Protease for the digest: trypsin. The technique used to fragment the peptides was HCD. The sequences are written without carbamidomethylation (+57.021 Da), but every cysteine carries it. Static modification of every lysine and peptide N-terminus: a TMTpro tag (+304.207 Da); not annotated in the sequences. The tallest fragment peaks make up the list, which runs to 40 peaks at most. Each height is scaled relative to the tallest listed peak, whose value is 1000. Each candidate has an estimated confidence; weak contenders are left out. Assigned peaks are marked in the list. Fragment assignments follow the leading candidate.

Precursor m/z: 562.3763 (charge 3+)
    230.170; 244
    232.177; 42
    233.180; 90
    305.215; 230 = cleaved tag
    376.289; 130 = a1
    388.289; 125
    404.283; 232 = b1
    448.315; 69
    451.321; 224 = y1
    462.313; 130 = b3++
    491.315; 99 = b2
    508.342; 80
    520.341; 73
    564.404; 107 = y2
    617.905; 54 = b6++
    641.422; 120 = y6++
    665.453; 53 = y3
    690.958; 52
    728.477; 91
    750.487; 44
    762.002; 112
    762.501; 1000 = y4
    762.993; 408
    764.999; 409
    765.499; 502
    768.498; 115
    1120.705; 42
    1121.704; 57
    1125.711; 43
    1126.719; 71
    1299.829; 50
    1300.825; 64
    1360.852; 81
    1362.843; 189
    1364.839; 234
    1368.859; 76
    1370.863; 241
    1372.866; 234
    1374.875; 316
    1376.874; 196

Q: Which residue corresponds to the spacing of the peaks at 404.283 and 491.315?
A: The gap comes to 87.032. The residue that fits is serine (S), residue mass 87.032.

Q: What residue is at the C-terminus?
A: Lysine, i.e. K.

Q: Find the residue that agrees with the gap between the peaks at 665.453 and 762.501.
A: Spacing 97.048 -> proline (P), residue mass 97.053.

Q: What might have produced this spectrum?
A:
  VSKPTLK - 99%

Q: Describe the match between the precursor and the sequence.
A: Since the calculated m/z is 562.3762, the error works out to +0.1 ppm.

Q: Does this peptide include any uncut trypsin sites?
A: None present.

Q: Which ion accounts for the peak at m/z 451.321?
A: The ion y1 accounts for m/z 451.321: the last residue (K), charge 1+.

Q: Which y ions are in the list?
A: y1, y2, y3, y4 and y6.